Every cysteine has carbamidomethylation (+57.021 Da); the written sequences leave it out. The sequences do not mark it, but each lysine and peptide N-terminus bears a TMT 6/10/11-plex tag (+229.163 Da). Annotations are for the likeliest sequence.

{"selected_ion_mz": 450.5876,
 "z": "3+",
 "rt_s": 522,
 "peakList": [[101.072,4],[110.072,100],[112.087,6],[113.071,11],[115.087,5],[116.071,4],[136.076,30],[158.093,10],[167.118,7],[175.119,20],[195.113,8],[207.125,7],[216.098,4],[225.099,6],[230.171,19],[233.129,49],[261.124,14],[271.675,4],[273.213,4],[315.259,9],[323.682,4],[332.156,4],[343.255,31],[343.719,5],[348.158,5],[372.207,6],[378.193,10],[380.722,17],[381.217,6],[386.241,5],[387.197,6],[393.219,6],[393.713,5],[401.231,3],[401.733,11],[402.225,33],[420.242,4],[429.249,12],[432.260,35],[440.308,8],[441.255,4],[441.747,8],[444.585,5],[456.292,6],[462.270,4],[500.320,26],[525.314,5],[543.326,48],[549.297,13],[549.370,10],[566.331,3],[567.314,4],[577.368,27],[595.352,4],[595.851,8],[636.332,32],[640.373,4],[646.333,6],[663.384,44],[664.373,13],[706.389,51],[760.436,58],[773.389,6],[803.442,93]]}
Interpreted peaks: y1 175.119; y4 462.270; y5 549.297; y6 636.332; y7 773.389; y7 2+ 387.197; b1 343.255; b2 440.308; b3 577.368; b5 2+ 401.231; y1-NH3 158.093; y3-NH3 332.156; y7-H2O 2+ 378.193; a1 315.259; a3 549.370; prec-H2O 3+ 444.585; immonium H 110.072; immonium R-NH3 112.087; tag ion 230.171
Peptide candidates:
1) LPHHSSLSSR 0.99
Calculated mass: 1348.7414 Da | Error: -0.3 ppm | Matched intensity: 32% | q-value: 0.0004 | Source protein: CWF19-like protein 2 (CWF19L2, A0A8V0XJ94) | Protein positions: 415-424 | Taxon: Gallus gallus | Precursor neutral mass: 1348.741 Da

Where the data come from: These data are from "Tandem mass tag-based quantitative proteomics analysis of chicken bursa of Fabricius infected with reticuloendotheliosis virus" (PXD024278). Organism: Gallus gallus. Recorded for this sample: strain: specific-pathogen-free chicken; material: bursa of Fabricius; fraction: 5. Digestion of the proteins employed trypsin. The measurements used Q Exactive Plus as the mass spectrometer and HCD for fragmentation.